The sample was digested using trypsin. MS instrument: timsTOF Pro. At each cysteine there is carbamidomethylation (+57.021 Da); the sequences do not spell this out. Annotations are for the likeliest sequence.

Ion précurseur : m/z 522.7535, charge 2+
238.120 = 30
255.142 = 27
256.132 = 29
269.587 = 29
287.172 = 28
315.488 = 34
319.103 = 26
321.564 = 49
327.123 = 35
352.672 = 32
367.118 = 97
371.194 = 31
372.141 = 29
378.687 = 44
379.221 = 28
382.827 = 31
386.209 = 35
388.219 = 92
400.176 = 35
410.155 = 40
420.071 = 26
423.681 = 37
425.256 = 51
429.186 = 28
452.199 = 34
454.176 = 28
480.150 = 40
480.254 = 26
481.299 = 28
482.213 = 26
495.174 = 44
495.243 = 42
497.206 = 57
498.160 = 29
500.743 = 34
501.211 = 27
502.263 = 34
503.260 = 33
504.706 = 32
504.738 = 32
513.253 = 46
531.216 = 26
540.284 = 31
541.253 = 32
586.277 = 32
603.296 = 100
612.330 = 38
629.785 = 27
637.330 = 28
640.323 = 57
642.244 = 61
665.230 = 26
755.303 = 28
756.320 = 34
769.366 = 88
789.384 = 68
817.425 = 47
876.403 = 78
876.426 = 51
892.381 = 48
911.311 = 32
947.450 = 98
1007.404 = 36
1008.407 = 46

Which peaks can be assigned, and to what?
- 388.219: y_4
- 502.263: y_5
- 789.384: y_7
- 876.426: y_8
- 947.450: y_9
- 256.132: b_3
- 371.194: y_4-NH3
- 586.277: y_6-NH3
- 238.120: b_3-H2O

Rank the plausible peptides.
  PASWTNPSGK, probability 99%

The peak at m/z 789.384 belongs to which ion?
You are looking at y_7 at m/z 789.384, which corresponds to the last 7 residues (WTNPSGK), charge 1+.